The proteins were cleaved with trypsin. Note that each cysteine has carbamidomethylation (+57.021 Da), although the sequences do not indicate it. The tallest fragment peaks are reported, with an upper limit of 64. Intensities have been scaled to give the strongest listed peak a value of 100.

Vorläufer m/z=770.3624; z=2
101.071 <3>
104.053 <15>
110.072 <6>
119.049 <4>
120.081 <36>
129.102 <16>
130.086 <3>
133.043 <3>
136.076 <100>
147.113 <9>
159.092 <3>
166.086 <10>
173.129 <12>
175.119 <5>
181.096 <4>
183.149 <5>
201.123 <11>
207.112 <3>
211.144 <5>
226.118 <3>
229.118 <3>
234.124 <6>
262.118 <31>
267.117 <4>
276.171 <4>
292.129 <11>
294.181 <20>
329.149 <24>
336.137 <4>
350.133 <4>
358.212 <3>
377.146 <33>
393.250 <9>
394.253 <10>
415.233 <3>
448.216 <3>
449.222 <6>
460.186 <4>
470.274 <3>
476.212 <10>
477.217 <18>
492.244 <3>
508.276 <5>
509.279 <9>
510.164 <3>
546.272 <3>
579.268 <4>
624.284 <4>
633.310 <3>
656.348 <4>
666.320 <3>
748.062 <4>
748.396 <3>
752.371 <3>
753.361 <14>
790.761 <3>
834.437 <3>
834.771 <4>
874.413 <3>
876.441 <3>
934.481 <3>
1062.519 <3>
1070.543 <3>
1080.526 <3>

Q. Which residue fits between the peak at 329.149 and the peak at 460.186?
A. Gap of 131.037 observed, consistent with residue mass 131.040 for methionine (M).

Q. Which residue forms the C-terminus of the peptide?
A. Phenylalanine, F.

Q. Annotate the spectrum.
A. y1 +F = 166.09; y2 +Y = 329.15; y3 +M = 460.19; y7 = 874.41; b2 +SI = 201.12; b4 +YQ = 492.24; b5 +S = 579.27; b6 +S = 666.32; b8 +PL = 876.44; b10 +FG = 1080.53; b10-H2O = 1062.52; a2 = 173.13; internal PL-CO = 183.15; internal PL = 211.14; internal YQ = 292.13; internal FGM = 336.14; internal PLF = 358.21; internal PLFG = 415.23; internal LFGM = 449.22; internal PLFGM = 546.27; imm Q = 101.07; imm M = 104.05; imm F = 120.08; imm Y = 136.08

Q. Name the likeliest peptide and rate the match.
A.
1. SIYQSSPLFGMYF (99%)